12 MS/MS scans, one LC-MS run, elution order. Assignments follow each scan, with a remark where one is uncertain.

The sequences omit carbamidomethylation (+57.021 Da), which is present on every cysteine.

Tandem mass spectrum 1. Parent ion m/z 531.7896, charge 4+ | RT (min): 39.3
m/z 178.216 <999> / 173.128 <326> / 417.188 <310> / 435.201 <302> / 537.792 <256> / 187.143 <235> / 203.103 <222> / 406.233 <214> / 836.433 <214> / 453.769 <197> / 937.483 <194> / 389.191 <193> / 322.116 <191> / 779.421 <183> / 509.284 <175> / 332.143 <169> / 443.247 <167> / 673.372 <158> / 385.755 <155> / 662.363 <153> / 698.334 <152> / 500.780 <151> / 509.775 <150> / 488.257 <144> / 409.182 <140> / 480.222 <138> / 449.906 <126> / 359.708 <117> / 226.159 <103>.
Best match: VAHRPVTQQGLTGMK[GG]TGTK (90%)
Modified residues: a diglycine remnant of ubiquitin on K15
Formula: C89H154N30O28S
Theoretical neutral mass: 2123.1270 Da
Explained intensity: 22%
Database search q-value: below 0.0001
Fragment assignments: 406.233 = y4, 779.421 = y6, 836.433 = y7, 937.483 = y8, 509.284 = b9²⁺, 537.792 = b10²⁺, 673.372 = b13²⁺

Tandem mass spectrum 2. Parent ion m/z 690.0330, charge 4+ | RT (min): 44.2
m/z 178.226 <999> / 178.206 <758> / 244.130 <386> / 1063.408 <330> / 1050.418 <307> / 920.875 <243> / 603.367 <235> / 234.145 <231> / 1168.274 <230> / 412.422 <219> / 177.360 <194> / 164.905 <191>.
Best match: KMESEEDSNWEK[GG]SPDNEDSGDSK (40%); alternatively K[GG]MESEEDSNWEKSPDNEDSGDSK (20%); alternatively other (40%)
Too few site-determining ions to place the modification firmly.
Fragment assignments for the leading candidate: 234.145 = y2, 1063.408 = y10, 1050.418 = b9

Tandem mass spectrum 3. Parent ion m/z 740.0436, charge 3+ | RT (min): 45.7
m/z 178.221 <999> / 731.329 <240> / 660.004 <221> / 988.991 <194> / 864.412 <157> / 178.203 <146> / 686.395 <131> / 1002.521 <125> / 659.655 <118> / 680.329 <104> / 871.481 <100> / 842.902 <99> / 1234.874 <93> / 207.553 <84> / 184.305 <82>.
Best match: LQHLK[GG]ESHEMGQALQQAR (60%); alternatively other (40%)
Fragment assignments: 686.395 = y6, 871.481 = y8, 1002.521 = y9, 988.991 = y16²⁺

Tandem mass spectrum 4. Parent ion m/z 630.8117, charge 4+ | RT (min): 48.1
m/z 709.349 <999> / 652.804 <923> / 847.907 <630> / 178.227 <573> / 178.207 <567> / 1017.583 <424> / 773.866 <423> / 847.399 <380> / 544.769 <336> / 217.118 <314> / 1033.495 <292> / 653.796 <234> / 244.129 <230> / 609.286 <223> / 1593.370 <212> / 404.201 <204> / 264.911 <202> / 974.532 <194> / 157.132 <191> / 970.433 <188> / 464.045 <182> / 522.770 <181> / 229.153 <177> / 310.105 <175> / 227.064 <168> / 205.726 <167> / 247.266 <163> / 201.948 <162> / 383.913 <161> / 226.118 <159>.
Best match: K[GG]QAQEKFELSENCSERPGLR (65%); alternatively KQAQEK[GG]FELSENCSERPGLR (25%)
Too few site-determining ions to place the modification firmly.
Fragment assignments for the leading candidate: 544.769 = y9²⁺, 609.286 = y10²⁺, 652.804 = y11²⁺, 709.349 = y12²⁺, 847.399 = y14²⁺, 773.866 = b12²⁺, 847.907 = y14²⁺ isotope

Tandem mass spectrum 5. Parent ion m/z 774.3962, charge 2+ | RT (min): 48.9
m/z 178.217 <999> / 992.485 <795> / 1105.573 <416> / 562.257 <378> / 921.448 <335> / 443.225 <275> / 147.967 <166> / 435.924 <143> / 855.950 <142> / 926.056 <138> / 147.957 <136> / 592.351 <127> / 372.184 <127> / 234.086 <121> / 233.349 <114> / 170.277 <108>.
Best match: AEK[GG]IASQMITEGR (90%)
Modified residues: a diglycine remnant of ubiquitin on K3
Formula: C63H110N20O23S
Theoretical neutral mass: 1546.7773 Da
Explained intensity: 40%
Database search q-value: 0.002
Fragment assignments: 921.448 = y8, 992.485 = y9, 1105.573 = y10, 443.225 = b3

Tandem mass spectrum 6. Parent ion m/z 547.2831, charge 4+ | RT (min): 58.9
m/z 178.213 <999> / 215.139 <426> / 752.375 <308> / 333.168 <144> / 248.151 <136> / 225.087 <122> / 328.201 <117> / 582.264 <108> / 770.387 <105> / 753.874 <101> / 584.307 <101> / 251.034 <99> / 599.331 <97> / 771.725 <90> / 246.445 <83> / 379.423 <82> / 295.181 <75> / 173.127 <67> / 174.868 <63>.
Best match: INNK[GG]VVQLHEYSEELEK (90%)
Modified residues: a diglycine remnant of ubiquitin on K4
Formula: C95H152N26O33
Theoretical neutral mass: 2185.1015 Da
Explained intensity: 19%
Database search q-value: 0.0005
Fragment assignments: 582.264 = y9²⁺, 752.375 = y12²⁺, 584.307 = b4, 770.387 = b12²⁺

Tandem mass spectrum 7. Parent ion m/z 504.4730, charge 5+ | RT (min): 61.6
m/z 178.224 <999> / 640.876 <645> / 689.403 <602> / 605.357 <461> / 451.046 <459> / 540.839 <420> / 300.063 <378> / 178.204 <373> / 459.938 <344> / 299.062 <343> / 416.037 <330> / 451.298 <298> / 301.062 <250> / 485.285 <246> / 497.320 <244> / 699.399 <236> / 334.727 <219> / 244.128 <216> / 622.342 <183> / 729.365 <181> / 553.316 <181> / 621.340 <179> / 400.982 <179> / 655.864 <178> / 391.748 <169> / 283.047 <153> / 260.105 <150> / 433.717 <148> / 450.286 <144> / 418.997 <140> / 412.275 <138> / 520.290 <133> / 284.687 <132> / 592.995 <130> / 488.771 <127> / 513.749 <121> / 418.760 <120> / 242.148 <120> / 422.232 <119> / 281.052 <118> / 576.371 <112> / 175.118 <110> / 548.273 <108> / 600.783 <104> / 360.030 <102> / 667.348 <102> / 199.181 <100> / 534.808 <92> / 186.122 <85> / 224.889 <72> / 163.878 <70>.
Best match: VCFAQHTPSLPAESPRPLK[GG]LR (90%)
Modified residues: a diglycine remnant of ubiquitin on K19
Formula: C111H180N34O31S
Theoretical neutral mass: 2517.3274 Da
Explained intensity: 26%
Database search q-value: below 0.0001
Fragment assignments: 175.118 = y1, 497.320 = y7²⁺, 540.839 = y8²⁺, 605.357 = y9²⁺, 640.876 = y10²⁺, 689.403 = y11²⁺, 459.938 = y11³⁺, 260.105 = b2

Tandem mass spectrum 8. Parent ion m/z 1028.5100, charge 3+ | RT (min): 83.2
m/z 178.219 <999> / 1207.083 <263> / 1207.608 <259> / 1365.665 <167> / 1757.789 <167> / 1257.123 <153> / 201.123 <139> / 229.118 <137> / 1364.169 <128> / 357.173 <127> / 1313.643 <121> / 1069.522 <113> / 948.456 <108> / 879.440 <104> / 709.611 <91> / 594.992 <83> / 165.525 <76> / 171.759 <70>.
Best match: DIQTNVYIK[GG]HPVSLEQYLMEGSYNK (55%); alternatively DIQTNVYIKHPVSLEQYLMEGSYNK[GG] (5%); alternatively other (40%)
Too few site-determining ions to place the modification firmly.
Fragment assignments for the leading candidate: 879.440 = y15²⁺, 1207.083 = y19²⁺, 1313.643 = y21²⁺, 1364.169 = y22²⁺, 229.118 = b2, 357.173 = b3, 201.123 = a2

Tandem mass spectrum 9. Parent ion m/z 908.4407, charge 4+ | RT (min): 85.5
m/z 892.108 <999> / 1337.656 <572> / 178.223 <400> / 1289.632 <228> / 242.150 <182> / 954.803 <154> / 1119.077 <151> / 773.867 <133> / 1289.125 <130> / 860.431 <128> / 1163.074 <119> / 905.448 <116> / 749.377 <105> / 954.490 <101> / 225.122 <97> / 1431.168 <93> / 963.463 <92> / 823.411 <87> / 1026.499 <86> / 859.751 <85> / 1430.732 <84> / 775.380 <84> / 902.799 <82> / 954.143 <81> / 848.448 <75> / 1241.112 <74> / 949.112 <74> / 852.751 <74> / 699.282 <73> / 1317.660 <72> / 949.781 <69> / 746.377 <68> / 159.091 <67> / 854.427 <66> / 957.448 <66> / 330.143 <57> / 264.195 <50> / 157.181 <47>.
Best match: IQNSGAEAWPPGVCLK[GG]YVGGDQFGHVNMVMVR (90%)
Modified residues: a diglycine remnant of ubiquitin on K16
Formula: C159H244N46O46S3
Theoretical neutral mass: 3629.7330 Da
Explained intensity: 59%
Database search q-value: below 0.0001
Fragment assignments: 749.377 = y6, 848.448 = y7, 1317.660 = y11, 773.867 = y14²⁺, 823.411 = y15²⁺, 775.380 = y19³⁺, 1289.125 = y22²⁺, 859.751 = y22³⁺, 1337.656 = y23²⁺, 892.108 = y23³⁺, 954.143 = y24³⁺, 242.150 = b2, 957.448 = b9, 225.122 = b2-NH3, 1289.632 = b13-H2O, 330.143 = internal QNS, 159.091 = Imm-W

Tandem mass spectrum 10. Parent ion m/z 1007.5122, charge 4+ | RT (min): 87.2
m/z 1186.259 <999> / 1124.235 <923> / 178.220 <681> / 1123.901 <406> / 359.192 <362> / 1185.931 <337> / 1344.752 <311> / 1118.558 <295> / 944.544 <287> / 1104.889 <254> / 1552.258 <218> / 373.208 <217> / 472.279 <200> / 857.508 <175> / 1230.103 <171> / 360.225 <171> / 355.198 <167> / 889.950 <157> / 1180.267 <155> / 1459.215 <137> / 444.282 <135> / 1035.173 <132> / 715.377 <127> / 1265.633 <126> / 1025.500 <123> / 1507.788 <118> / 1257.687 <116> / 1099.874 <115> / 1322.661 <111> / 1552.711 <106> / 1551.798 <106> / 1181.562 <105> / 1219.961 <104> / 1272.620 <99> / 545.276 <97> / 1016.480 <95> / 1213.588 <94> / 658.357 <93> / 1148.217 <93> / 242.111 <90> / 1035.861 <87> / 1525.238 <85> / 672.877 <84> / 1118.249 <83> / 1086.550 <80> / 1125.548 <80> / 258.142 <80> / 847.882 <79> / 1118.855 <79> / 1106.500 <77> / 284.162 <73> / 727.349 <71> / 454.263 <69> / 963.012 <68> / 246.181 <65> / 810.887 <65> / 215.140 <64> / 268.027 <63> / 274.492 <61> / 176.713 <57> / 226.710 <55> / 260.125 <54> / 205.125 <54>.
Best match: ITSAVWGPLGECIIAGHESGELNQYSAK[GG]SGEVLVNVK (90%)
Modified residues: a diglycine remnant of ubiquitin on K28
Formula: C176H280N48O58S
Theoretical neutral mass: 4026.0157 Da
Explained intensity: 56%
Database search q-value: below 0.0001
Fragment assignments: 246.181 = y2, 360.225 = y3, 857.508 = y8, 944.544 = y9, 1344.752 = y12, 672.877 = y12²⁺, 1230.103 = y22²⁺, 1265.633 = y23²⁺, 1104.889 = y30³⁺, 1123.901 = y31³⁺, 1185.931 = y32³⁺, 215.140 = b2, 373.208 = b4, 472.279 = b5, 658.357 = b6, 715.377 = b7, 284.162 = b3-H2O, 355.198 = b4-H2O, 454.263 = b5-H2O, 444.282 = a5, 260.125 = internal TSA, 359.192 = internal TSAV, 1124.235 = y31³⁺ isotope, 1186.259 = y32³⁺ isotope

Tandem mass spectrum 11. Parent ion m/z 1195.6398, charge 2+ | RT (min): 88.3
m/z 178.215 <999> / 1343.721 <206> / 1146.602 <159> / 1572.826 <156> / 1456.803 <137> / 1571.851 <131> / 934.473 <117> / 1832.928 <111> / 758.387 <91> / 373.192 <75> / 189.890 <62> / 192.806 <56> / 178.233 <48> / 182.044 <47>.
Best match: VPQFSFLDIFPK[GG]VTCRPPK (60%); alternatively other (40%)
Fragment assignments: 758.387 = y6, 1343.721 = y10, 1456.803 = y11, 1571.851 = y12, 934.473 = b8

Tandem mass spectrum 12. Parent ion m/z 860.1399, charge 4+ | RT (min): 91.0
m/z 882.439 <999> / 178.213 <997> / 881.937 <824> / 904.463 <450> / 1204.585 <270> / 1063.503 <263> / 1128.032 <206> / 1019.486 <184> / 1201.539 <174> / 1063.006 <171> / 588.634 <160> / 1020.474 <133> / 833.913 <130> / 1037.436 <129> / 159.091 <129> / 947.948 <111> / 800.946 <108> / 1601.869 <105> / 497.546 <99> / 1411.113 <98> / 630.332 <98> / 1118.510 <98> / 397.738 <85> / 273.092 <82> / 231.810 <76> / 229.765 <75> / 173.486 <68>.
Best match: ISEVFDCWFESGSMPYAQVHYPFENK[GG]R (60%); alternatively other (40%)
Fragment assignments: 904.463 = y6, 1204.585 = y8, 881.937 = y13²⁺, 1019.486 = y16²⁺, 1063.006 = y17²⁺, 1037.436 = b8, 1118.510 = y18-H2O²⁺, 159.091 = Imm-W, 882.439 = y13²⁺ isotope, 1063.503 = y17²⁺ isotope

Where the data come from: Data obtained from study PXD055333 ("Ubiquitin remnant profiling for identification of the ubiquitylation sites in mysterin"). Biological source: Homo sapiens. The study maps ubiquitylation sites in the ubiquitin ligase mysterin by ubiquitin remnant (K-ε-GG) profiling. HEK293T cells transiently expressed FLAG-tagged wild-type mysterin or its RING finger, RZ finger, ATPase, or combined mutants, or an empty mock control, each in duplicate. The proteins had been digested by trypsin. Acquisition details: instrument Orbitrap Fusion Lumos, fragmentation HCD.